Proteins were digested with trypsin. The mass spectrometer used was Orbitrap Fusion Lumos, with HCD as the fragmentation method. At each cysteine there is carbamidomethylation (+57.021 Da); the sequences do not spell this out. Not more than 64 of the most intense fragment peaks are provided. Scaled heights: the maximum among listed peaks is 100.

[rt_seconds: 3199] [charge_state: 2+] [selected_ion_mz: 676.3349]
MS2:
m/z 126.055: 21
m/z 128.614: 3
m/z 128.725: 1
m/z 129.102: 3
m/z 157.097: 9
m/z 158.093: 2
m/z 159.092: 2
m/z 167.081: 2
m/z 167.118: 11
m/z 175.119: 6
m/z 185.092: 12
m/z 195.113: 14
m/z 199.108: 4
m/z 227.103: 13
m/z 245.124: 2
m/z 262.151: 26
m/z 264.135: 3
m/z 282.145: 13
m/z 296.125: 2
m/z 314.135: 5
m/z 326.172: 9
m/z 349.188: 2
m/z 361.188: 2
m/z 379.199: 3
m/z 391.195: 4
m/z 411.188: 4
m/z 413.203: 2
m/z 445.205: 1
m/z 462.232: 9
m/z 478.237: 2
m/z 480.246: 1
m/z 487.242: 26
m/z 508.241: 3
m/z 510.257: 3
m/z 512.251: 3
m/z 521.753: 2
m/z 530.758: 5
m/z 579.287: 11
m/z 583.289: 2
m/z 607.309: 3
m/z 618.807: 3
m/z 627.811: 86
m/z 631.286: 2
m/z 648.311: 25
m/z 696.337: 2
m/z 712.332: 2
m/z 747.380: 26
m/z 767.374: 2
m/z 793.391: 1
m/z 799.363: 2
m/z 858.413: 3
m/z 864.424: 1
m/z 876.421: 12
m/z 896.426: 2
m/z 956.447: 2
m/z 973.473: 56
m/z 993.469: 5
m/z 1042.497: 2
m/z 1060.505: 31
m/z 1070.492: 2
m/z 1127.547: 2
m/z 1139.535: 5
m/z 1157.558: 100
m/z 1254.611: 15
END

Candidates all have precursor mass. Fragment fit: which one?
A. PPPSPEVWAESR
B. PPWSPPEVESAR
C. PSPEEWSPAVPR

The answer is A.

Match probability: 99%
Fragment matches: 1157.558 [y10], 627.811 [y11++], 973.473 [y8], 1060.505 [y9], 262.151 [y2], 487.242 [y8++], 747.380 [y6], 648.311 [y5], 1254.611 [y11], 195.113 [b2], 227.103 [internal PE], 282.145 [internal PPS], 876.421 [y7], 185.092 [internal PS], 167.118 [a2], 579.287 [y10++], 462.232 [y4], 157.097 [internal PS-CO], 326.172 [internal PEV], 175.119 [y1], 314.135 [internal SPE], 530.758 [y9++], 199.108 [internal PE-CO], 411.188 [internal PSPE], 391.195 [y3], 508.241 [internal PPSPE], 379.199 [b4], 510.257 [internal PSPEV], 618.807 [y11-H2O++], 264.135 [internal PPS-H2O], 607.309 [internal PPSPEV], 512.251 [internal PEVW], 858.413 [y7-H2O], 167.081 [internal PS-H2O], 245.124 [y2-NH3], 1042.497 [y9-H2O], 712.332 [internal PEVWAE], 296.125 [internal SPE-H2O], 413.203 [internal SPEV], 631.286 [y5-NH3], 583.289 [internal PEVWA], 696.337 [internal PSPEVW], 521.753 [y9-H2O++], 956.447 [y8-NH3], 158.093 [y1-NH3], 478.237 [y8-H2O++], 159.092 [imm W], 361.188 [b4-H2O], 445.205 [y4-NH3]